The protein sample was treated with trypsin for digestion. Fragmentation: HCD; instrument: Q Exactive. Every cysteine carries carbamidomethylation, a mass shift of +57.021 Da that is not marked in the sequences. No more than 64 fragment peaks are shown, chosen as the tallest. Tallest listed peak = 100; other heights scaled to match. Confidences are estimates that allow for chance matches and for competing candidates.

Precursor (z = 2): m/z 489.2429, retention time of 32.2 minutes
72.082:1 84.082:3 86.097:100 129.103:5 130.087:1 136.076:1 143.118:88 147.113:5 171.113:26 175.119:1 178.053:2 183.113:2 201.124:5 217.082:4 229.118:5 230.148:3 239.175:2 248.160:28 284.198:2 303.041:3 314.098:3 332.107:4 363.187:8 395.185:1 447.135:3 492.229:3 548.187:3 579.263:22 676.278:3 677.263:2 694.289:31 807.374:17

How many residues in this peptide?
It contains 9 residues.

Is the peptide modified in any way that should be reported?
No, nothing to report.

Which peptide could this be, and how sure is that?
GLLDSEDTK (prob. 99%)

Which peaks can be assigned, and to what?
147.11	y1
248.16	y2
363.19	y3
492.23	y4
579.26	y5
694.29	y6
807.37	y7
171.11	b2
284.20	b3
129.10	y1-H2O
130.09	y1-NH3
230.15	y2-H2O
676.28	y6-H2O
677.26	y6-NH3
395.19	y7-H2O++
143.12	a2
201.12	LD-CO internal
217.08	SE internal
229.12	LD internal
314.10	DSE-H2O internal
332.11	DSE internal
447.14	DSED internal
84.08	Imm-K-NH3
86.10	Imm-L/I